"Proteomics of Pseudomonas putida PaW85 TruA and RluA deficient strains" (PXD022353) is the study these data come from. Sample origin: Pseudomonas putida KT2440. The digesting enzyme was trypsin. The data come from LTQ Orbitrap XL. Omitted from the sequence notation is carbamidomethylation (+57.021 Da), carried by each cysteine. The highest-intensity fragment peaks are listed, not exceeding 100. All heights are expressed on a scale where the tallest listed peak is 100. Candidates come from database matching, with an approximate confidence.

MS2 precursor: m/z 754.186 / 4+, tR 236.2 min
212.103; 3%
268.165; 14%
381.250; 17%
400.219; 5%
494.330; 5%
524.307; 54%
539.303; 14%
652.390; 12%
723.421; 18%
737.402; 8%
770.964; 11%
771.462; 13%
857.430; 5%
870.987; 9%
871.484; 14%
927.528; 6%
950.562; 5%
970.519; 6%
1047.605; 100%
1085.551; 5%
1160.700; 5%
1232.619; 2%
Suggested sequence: DGKVESQLIDFKLPVAIIPNLAIHLNR
Confidence in the match: more likely than not, 70%
Other contenders: DGKVESQLIDFKLPIAVIPNLAIHLNR (less likely, 30%)
Another sequence also explains some of the peaks.
Peak labels for the first candidate:
mz,ion
1047.605,y9
524.307,y9++
723.421,y6
381.250,int. LPVA
871.484,b24+++
268.165,int. PVA
539.303,y4
771.462,y14++ 13C
652.390,y5
770.964,y14++
870.987,b16++
737.402,b13++
970.519,b9
927.528,b17++
857.430,b8
494.330,int. PVAII
400.219,b4
1160.700,y10
950.562,y8
1085.551,b10
212.103,int. PN
1232.619,b11